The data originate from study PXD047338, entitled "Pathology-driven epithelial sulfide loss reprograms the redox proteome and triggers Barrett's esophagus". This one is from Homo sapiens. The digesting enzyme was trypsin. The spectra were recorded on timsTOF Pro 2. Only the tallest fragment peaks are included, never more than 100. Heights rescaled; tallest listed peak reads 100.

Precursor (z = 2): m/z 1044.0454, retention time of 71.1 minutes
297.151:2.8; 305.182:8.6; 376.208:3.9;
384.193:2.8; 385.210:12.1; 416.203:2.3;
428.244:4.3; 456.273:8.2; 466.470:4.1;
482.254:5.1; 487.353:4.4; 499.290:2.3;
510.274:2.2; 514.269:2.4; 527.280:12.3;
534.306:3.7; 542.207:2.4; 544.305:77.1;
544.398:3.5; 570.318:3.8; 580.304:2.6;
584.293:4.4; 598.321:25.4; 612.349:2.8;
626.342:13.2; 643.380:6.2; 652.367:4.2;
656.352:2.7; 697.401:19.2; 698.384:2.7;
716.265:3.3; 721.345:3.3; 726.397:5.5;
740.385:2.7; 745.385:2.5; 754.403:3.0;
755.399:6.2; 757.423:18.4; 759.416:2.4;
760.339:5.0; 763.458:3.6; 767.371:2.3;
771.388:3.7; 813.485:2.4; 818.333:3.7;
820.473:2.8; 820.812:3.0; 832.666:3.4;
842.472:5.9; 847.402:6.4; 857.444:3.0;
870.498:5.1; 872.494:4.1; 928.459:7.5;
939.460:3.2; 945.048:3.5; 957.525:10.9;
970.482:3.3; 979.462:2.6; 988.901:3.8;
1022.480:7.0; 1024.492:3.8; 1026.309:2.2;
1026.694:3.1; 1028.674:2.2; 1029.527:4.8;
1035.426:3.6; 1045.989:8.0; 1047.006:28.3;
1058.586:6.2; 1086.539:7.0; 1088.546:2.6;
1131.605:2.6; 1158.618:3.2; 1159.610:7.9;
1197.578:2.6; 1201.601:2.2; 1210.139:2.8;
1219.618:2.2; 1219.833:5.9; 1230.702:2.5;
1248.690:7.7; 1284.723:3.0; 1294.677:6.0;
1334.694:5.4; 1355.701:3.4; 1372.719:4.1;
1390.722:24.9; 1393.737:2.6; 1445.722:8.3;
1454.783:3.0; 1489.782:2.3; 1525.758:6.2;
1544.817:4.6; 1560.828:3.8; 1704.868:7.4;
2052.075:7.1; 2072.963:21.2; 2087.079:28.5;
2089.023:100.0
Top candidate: AELAAAAVGSSTTSINVPAAASK - confident
Elemental formula: C88H151N25O33
Mass error: -6.9 ppm
Bonds covered: 13 of 22
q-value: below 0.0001
From protein: Gamma-tubulin complex component 2 (TUBGCP2, Q9BSJ2)
Precursor neutral mass: 2086.076 Da
Residues whose order the peaks leave open: A1-A4, P18-A20, A21-K23
Peak labels:
544.305  y6
598.321  b7
1390.722  y15
697.401  b8
757.423  y8
626.342  y7-NH3
527.280  b6
385.210  b4
957.525  y10
305.182  y3
1159.610  y12
928.459  b11
1525.758  b17-H2O
1058.586  y11
643.380  y7
870.498  y9
1029.527  b12
1372.719  y15-H2O
1560.828  y17
754.403  b9
740.385  y8-NH3
580.304  b7-H2O
745.385  y16 2+
1489.782  y16
499.290  a6